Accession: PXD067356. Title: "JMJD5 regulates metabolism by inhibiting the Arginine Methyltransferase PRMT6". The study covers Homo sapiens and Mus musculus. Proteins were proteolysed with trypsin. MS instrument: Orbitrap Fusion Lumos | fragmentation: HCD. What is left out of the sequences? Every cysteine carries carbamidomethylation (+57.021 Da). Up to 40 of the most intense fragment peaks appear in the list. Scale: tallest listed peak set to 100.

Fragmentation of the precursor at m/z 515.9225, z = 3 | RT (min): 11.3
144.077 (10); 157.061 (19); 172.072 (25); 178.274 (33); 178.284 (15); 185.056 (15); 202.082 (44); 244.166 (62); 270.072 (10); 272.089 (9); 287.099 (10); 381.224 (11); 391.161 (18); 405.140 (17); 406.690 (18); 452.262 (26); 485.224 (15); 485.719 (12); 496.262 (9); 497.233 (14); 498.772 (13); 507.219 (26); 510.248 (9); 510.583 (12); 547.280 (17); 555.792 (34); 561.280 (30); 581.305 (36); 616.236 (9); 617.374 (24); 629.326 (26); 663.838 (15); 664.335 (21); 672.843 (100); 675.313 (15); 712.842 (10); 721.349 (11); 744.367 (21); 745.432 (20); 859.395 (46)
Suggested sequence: SNSFNNHQGVRTGK
Confidence: 90%
Also possible: -
Mods: none; Matched intensity: 42%; Bonds covered: 6 of 13; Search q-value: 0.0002; Species: Homo sapiens; Measured neutral mass: 1544.746 Da; Stretches of unproven order: S1-N2, N6-H7, G9-K14
Interpreted peaks:
617.374  y6
745.432  y7
498.772  y9^2
555.792  y10^2
629.326  y11^2
672.843  y12^2
202.082  b2
547.280  y10-17^2
663.838  y12-18^2
664.335  y12-17^2
721.349  y13-17^2
185.056  b2-17
272.089  b3-17
510.248  precursor-17^3
510.583  precursor-17^3 isotope